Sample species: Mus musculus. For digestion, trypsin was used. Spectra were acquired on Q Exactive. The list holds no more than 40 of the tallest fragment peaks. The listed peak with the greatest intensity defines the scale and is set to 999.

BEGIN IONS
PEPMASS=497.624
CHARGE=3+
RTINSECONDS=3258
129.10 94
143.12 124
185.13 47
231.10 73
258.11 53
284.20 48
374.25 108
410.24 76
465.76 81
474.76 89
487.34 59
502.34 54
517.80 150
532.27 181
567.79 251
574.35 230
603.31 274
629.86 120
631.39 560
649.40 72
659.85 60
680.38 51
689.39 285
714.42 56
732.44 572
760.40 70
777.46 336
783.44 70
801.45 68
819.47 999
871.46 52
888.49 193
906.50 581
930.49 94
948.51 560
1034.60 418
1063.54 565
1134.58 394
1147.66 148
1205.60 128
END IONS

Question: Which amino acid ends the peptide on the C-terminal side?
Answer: The residue is lysine (K).

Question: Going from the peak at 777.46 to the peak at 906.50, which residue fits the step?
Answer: Spacing 129.04 -> glutamate (E), residue mass 129.04.

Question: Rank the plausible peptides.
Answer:
- ITEIKEGAFKNLK	99%

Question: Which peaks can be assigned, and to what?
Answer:
* 906.50 = y8
* 1034.60 = y9
* 777.46 = y7
* 689.39 = y12^2+
* 574.35 = y10^2+
* 888.49 = y8-H2O
* 517.80 = y9^2+
* 629.86 = y11-H2O^2+
* 374.25 = y3
* 129.10 = y1-H2O
* 649.40 = y5
* 502.34 = y4
* 258.11 = int. EGA
* 680.38 = y12-H2O^2+
Looks chimeric with: GILAADESTGSIAKR (3+, m/z 496.94): b3 284.20, y4 487.34, y6 631.39, y7 732.44, y8 819.47, y9 948.51, y10 1063.54, y11 1134.58